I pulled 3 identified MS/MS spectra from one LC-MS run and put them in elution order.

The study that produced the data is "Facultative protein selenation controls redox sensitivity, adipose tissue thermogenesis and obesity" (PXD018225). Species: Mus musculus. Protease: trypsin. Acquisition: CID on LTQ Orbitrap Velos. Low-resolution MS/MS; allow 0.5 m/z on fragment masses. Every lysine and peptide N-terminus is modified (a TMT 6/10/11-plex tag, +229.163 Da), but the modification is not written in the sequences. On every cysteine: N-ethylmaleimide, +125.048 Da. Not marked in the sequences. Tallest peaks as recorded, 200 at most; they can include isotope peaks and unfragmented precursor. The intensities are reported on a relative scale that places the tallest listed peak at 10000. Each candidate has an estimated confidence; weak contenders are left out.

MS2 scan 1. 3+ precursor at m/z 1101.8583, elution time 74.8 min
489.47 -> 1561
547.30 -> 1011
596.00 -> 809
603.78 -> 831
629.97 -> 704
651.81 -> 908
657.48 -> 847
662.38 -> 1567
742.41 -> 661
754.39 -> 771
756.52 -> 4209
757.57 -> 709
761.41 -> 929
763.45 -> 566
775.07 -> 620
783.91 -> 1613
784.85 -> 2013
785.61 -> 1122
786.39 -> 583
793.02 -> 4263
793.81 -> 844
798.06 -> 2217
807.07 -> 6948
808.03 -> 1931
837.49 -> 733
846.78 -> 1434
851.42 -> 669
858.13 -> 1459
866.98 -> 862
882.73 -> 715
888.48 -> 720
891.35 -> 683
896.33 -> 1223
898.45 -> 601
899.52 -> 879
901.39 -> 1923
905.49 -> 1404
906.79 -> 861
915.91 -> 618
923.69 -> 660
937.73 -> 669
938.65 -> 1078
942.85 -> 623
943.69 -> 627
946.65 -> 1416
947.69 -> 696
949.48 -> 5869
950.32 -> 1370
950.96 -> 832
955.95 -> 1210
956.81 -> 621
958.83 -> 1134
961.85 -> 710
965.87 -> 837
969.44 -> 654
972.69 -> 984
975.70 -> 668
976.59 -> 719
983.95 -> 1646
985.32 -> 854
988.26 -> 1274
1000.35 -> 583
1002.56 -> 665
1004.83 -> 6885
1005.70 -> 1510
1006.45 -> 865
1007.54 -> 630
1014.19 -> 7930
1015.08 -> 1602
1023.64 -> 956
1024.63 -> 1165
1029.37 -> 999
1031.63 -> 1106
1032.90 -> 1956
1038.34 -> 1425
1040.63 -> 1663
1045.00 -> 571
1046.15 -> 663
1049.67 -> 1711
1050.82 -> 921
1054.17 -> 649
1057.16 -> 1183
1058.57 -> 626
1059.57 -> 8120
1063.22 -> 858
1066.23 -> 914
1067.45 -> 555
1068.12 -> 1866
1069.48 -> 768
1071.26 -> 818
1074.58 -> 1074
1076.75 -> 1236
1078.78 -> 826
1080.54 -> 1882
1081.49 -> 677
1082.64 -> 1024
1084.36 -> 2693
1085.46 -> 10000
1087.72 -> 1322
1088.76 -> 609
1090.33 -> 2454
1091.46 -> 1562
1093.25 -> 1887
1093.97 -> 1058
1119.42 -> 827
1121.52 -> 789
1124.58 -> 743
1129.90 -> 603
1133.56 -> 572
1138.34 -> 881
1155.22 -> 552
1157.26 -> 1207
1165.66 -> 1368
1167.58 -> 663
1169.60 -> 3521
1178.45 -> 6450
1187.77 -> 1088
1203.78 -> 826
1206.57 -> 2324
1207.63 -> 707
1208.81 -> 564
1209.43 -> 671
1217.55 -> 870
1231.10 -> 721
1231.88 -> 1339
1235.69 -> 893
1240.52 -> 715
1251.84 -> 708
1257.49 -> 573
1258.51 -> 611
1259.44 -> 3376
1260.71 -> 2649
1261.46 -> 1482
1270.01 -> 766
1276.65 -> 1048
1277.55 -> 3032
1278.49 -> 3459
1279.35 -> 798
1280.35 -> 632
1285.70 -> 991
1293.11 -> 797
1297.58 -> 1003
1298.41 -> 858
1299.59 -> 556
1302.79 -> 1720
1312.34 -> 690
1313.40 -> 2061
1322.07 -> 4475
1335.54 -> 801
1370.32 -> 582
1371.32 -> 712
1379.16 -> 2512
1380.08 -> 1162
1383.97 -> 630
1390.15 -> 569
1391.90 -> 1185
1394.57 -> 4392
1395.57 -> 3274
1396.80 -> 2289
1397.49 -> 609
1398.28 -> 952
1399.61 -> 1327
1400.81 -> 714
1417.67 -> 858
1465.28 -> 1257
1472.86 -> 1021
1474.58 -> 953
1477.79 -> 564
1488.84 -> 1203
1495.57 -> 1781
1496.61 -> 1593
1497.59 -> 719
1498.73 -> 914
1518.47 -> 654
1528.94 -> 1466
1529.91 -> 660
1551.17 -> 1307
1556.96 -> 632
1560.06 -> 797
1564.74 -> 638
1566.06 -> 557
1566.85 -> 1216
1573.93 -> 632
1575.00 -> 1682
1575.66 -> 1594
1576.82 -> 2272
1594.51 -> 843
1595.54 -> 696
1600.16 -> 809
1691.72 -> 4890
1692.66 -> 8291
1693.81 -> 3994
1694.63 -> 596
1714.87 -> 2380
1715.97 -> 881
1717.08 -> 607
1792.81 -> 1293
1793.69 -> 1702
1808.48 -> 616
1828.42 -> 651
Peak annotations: 898.45 (y7), 1169.60 (y10), 1240.52 (y11), 1297.58 (y12), 1394.57 (y13), 1495.57 (y14), 798.06 (y15 2+), 1691.72 (y16), 1792.81 (y17), 1014.19 (y19 2+), 1049.67 (y20 2+), 1093.25 (y21 2+), 1178.45 (y23 2+), 1235.69 (y24 2+), 1322.07 (y26 2+), 1379.16 (y27 2+), 547.30 (b3), 662.38 (b4), 763.45 (b5), 949.48 (b7), 1119.42 (b9), 1206.57 (b10), 1277.55 (b11), 756.52 (b13 2+), 807.07 (b14 2+), 1068.12 (b20 2+), 1203.78 (b23 2+), 950.32 (b7 M+1), 1207.63 (b10 M+1), 1298.41 (y12 M+1), 1395.57 (y13 M+1), 1496.61 (y14 M+1), 1793.69 (y17 M+1)
Sequence: MADDTADGLSAPHTPVTPGAASLCSFSSSR
Conf.: fairly confident, 90%
Other contenders: none close

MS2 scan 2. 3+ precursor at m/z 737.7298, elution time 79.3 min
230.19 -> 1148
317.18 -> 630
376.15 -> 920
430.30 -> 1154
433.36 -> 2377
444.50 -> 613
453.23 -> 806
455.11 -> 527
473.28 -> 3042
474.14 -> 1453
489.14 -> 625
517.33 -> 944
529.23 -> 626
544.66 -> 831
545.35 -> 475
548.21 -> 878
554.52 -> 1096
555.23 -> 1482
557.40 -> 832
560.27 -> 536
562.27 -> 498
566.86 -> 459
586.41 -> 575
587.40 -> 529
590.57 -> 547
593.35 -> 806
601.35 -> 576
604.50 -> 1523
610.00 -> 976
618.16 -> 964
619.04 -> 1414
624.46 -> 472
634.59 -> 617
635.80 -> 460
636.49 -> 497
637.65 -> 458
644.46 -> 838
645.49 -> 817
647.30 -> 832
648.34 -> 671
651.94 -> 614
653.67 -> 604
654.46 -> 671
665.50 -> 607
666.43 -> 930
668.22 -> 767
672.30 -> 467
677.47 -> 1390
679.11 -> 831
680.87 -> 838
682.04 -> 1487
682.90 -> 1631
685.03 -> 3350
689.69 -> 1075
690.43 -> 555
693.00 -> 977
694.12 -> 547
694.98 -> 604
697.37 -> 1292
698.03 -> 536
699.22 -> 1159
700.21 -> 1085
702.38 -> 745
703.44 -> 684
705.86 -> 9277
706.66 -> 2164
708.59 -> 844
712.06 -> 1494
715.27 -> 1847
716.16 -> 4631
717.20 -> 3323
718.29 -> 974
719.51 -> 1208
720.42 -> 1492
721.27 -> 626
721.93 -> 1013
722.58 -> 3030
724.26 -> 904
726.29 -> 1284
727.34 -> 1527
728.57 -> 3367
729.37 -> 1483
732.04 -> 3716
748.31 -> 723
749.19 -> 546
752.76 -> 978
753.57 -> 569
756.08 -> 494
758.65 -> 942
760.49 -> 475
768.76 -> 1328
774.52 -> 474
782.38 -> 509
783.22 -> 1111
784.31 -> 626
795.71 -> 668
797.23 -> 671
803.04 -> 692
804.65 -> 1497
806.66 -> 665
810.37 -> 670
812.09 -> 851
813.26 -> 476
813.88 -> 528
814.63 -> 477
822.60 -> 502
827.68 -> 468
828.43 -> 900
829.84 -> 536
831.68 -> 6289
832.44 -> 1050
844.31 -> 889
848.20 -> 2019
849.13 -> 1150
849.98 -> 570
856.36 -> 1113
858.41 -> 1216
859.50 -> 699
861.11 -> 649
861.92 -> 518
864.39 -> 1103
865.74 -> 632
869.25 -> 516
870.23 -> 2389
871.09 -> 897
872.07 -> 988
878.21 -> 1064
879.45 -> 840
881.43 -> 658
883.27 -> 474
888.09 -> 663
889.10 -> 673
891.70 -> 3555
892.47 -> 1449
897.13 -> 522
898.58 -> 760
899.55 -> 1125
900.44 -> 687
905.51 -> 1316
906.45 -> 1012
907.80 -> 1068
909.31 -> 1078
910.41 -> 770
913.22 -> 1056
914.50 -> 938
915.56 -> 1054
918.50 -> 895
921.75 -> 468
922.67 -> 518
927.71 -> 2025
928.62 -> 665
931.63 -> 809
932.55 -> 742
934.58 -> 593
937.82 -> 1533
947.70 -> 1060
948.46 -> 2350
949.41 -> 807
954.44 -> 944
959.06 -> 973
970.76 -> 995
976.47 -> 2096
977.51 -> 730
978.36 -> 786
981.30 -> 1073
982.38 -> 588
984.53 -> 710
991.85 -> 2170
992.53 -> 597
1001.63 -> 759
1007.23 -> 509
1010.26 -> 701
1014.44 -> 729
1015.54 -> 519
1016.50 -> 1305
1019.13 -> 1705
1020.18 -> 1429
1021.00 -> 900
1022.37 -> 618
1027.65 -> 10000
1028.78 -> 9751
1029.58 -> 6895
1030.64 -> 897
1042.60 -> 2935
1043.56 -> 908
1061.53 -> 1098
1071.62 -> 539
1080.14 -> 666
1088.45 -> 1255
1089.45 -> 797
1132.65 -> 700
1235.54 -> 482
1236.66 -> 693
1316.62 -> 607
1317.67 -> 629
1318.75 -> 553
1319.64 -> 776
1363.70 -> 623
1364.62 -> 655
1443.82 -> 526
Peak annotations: 376.15 (y1), 473.28 (y2), 1088.45 (y7), 1235.54 (y8), 618.16 (y8 2+), 1363.70 (y10), 804.65 (y12 2+), 891.70 (y14 2+), 317.18 (b1), 517.33 (b3), 905.51 (b7), 976.47 (b8), 918.50 (b15 2+), 848.20 (y13 2+ or b6), 732.04 (prec-H2O 3+), 977.51 (b8 M+1), 1089.45 (y7 M+1), 1364.62 (y10 M+1)
Sequence: SISSLMGAFSGSCRPK
Conf.: confident, 99%
Other contenders: none close

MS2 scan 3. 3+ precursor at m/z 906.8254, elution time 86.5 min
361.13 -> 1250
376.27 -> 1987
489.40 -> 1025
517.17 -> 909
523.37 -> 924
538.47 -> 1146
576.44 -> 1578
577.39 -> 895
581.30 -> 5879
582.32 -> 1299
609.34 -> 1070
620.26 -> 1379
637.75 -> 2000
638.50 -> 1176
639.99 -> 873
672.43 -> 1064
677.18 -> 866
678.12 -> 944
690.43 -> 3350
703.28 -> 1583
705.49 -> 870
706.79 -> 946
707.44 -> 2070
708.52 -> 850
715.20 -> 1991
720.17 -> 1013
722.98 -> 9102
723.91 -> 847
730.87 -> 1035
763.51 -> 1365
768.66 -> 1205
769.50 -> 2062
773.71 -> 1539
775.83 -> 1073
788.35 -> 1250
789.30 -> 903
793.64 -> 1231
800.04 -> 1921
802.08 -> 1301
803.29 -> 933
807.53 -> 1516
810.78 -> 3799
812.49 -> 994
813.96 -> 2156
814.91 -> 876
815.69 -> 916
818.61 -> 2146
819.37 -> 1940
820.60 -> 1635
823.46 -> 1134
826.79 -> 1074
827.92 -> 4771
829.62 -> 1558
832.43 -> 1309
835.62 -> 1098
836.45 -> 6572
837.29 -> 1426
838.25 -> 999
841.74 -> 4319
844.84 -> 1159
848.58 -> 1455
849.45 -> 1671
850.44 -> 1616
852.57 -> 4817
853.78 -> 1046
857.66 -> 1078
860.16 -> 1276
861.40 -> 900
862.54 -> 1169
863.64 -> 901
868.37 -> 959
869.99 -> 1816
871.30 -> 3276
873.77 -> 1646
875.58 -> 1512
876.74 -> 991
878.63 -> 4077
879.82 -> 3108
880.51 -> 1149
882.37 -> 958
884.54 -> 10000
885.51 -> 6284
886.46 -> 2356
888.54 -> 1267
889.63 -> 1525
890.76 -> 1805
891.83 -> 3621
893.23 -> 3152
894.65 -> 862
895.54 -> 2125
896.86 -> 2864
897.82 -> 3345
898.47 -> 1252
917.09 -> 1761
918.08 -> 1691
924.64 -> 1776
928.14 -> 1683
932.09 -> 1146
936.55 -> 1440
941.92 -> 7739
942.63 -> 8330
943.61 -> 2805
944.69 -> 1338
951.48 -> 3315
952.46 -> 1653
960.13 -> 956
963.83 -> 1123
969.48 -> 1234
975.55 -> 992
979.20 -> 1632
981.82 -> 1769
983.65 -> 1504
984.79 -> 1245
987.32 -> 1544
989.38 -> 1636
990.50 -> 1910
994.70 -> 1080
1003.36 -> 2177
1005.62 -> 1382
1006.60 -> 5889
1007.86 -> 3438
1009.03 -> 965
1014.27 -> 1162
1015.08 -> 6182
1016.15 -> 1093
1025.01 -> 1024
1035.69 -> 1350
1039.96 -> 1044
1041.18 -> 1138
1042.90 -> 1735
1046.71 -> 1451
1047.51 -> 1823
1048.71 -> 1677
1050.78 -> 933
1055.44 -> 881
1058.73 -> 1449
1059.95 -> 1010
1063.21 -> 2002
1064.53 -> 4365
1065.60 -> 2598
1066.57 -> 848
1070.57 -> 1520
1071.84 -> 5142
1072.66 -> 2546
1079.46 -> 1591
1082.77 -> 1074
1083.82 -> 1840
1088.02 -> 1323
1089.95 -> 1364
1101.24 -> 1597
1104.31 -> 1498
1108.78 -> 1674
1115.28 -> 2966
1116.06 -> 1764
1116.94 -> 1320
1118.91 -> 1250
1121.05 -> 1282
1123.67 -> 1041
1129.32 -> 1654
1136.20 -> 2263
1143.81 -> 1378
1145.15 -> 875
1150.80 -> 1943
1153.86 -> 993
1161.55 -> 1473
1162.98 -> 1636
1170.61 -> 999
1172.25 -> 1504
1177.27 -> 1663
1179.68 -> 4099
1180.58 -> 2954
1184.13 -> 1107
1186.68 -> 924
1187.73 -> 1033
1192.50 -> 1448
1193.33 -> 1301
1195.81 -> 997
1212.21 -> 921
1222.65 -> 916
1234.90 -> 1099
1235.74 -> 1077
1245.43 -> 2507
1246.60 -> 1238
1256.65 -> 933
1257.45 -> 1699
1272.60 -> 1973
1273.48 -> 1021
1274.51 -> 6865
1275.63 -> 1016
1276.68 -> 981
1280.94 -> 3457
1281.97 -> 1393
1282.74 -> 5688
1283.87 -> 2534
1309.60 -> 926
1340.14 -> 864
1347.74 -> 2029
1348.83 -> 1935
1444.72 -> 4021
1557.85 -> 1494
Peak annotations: 376.27 (y1), 489.40 (y2), 576.44 (y3), 707.44 (y4), 836.45 (y5), 951.48 (y6), 1064.53 (y7), 1347.74 (y10), 1444.72 (y11), 722.98 (y11 2+), 1557.85 (y12), 1015.08 (y16 2+), 1136.20 (y18 2+), 1179.68 (y19 2+), 361.13 (b1), 1161.55 (b8), 581.30 (b8 2+), 1274.51 (b9), 827.92 (b13 2+), 884.54 (b14 2+), 941.92 (b15 2+), 1006.60 (b16 2+), 1071.84 (b17 2+), 1172.25 (b19 2+), 1256.65 (b9-H2O), 708.52 (y4 M+1), 837.29 (y5 M+1), 952.46 (y6 M+1), 1065.60 (y7 M+1), 1275.63 (b9 M+1), 1348.83 (y10 M+1)
Sequence: MSLEGREELPPSVLDEMSLK
Conf.: confident, 99%
Other contenders: none close